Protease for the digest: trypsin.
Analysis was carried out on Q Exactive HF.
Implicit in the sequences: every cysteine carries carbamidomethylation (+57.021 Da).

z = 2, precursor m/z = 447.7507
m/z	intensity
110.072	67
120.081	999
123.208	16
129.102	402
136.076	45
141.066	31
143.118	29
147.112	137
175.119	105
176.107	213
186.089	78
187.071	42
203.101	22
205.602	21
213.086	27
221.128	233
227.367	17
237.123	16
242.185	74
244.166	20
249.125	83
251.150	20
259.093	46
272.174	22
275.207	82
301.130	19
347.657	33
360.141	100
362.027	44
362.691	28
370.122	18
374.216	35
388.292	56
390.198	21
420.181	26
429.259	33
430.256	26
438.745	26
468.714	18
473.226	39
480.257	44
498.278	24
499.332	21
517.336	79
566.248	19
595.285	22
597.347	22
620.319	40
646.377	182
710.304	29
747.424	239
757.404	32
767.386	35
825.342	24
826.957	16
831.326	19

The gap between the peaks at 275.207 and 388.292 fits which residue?
The residue matching the gap of 113.085 is leucine or isoleucine (L/I), residue mass 113.084.

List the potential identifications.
{"FTEELKK": 0.99}

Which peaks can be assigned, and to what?
imm(F) (120.081), y(1)-H2O (129.102), y(6) (747.424), a(2) (221.128), y(5) (646.377), y(1) (147.112), internal-TEE (360.141), b(2) (249.125), y(2) (275.207), y(4) (517.336), internal-LK (242.185), y(3) (388.292), internal-EE (259.093), internal-TEEL (473.226), y(6)++ (374.216), parent-H2O++ (438.745)

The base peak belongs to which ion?
The ion imm(F) accounts for m/z 120.081: the immonium ion of phenylalanine.